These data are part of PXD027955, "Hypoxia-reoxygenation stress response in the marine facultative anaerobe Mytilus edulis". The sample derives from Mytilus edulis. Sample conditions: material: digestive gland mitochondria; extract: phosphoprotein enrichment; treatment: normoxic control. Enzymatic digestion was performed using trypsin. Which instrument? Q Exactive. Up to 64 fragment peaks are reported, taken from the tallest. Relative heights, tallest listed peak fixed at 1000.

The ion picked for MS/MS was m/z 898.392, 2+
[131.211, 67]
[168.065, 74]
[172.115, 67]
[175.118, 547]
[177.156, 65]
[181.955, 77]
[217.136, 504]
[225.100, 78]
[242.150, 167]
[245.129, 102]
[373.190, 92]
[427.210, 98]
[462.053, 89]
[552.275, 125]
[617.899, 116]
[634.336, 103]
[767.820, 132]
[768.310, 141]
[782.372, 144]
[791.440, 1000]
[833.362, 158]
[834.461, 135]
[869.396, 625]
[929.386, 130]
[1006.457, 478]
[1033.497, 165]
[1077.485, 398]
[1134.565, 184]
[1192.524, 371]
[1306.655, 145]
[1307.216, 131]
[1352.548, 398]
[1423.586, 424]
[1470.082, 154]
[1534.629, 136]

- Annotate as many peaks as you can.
  869.396 [y7], 175.118 [y1], 217.136 [a2], 1006.457 [y8], 1423.586 [y12], 1077.485 [y9], 1352.548 [y11], 1192.524 [y10], 242.150 [int(LQ)], 782.372 [y6], 1534.629 [y13-NH3], 767.820 [y13-NH3²⁺], 552.275 [y4], 245.129 [b2], 373.190 [b3]

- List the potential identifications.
    MLQAC[Carbamidomethyl]DAHSTEYVDR (99%)

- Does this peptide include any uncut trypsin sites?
  Zero missed sites.

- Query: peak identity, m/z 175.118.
  Identity of m/z 175.118: y1 - the last residue (R), charge 1+.